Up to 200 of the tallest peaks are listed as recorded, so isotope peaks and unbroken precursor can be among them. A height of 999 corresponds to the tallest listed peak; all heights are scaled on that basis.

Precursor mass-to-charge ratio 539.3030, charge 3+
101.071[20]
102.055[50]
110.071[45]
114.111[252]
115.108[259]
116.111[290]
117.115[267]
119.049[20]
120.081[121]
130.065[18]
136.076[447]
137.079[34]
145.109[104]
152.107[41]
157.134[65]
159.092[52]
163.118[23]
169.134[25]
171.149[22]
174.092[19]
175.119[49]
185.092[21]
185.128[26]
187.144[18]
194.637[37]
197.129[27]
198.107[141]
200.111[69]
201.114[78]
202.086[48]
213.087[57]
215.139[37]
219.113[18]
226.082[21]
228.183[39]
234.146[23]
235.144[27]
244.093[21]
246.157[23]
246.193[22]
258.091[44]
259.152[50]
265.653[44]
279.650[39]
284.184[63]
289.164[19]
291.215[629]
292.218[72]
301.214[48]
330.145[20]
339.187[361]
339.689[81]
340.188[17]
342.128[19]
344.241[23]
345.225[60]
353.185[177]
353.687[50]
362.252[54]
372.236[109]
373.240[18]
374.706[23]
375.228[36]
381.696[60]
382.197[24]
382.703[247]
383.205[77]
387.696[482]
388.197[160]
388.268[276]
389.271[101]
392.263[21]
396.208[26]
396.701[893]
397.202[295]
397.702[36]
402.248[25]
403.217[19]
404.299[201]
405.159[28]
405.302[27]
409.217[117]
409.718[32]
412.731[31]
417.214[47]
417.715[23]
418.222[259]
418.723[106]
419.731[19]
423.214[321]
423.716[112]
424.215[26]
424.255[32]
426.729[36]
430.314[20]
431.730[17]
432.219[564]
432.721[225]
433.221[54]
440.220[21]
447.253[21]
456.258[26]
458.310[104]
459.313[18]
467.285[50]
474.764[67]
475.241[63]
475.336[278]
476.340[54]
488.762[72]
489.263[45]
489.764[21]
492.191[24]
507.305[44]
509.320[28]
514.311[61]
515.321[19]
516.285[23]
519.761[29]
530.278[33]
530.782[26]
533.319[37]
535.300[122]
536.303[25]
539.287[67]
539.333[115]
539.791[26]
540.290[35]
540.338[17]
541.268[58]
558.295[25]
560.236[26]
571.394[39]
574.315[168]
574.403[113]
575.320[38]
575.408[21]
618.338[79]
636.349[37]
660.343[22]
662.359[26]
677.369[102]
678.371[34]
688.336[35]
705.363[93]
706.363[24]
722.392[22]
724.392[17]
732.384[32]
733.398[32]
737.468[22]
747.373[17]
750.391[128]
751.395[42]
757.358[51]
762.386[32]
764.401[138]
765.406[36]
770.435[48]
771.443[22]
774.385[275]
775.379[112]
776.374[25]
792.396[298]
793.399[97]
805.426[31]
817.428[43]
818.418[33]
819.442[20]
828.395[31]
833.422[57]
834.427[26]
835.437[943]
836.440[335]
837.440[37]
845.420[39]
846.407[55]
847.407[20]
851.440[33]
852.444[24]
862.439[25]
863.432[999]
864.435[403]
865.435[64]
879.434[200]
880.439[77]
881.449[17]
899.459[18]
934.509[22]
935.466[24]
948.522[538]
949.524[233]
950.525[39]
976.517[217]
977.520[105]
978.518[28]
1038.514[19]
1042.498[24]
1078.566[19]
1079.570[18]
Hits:
1) [iTRAQ4plex]-NLYTNEYVAIK[iTRAQ4plex] (0.99)
Modified residues: an iTRAQ 4-plex tag on the N-terminus and an iTRAQ 4-plex tag on K11
Precursor mass error: +0.7 ppm
Fragment ions: Imm-E = 102.06, tag reporter = 114.11, tag reporter = 115.11, tag reporter = 116.11, tag reporter = 117.12, Imm-Y = 136.08, Imm-Y isotope = 137.08, cleaved tag = 145.11, b1 = 259.15, y1 = 291.22, y1 isotope = 292.22, a2 = 344.24, b2 = 372.24, b2 isotope = 373.24, y2 = 404.30, y2 isotope = 405.30, y3-NH3 = 458.31, y3-NH3 isotope = 459.31, y3 = 475.34, y3 isotope = 476.34, a3 = 507.31, b3 = 535.30, b3 isotope = 536.30, y4 = 574.40, y4 isotope = 575.41, b4-H2O = 618.34, b4 = 636.35, a5 = 722.39, b5-H2O = 732.38, y5 = 737.47, b5 = 750.39, b5 isotope = 751.40, a6 = 851.44, a6 isotope = 852.44, b6 = 879.43, b6 isotope = 880.44, b6 2nd isotope = 881.45, b7 = 1042.50

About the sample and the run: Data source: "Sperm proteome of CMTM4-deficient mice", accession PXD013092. Origin (species): Mus musculus. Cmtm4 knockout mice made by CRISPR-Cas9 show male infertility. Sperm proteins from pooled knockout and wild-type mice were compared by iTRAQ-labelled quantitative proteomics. Enzymatic digestion was performed using trypsin. Instrument | Q Exactive.